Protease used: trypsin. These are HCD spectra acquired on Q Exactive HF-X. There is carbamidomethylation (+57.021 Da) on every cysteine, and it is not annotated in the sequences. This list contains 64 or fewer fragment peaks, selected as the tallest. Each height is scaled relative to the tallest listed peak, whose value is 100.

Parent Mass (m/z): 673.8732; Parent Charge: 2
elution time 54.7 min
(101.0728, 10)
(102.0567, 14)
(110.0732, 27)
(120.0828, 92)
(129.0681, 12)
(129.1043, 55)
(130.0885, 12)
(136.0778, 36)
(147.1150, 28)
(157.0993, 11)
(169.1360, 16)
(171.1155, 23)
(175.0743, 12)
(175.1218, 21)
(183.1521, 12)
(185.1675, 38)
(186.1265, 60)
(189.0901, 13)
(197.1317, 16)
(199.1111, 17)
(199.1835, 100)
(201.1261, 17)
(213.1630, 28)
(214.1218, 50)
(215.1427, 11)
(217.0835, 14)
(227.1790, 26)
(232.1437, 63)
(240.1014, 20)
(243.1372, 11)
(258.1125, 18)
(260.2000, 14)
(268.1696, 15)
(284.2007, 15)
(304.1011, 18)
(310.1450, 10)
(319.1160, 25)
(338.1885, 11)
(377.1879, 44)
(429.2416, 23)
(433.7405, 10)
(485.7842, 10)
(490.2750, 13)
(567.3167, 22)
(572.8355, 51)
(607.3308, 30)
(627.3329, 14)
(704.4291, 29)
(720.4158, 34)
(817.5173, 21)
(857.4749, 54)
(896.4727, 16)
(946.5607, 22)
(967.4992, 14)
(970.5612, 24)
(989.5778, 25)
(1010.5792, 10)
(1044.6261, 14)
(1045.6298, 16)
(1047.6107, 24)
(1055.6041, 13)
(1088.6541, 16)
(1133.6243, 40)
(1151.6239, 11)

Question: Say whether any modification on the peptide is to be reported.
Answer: No, nothing to report.

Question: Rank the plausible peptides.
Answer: NVYLHLFLDGR (prob. 99%)

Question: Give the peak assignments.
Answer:
175.1218  y1
232.1437  y2
607.3308  y5
720.4158  y6
857.4749  y7
429.2416  y7^2
970.5612  y8
485.7842  y8^2
1133.6243  y9
567.3167  y9^2
214.1218  b2
377.1879  b3
490.2750  b4
627.3329  b5
186.1265  a2
110.0732  immonium H
120.0828  immonium F
136.0778  immonium Y

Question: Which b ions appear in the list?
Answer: b2, b3, b4 and b5.

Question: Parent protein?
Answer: 2,3-bisphosphoglycerate-independent phosphoglycerate mutase (pgm, A0A2X0R8V4, Brochothrix thermosphacta), residues 143 to 153; number of other genes with the same peptide: 1.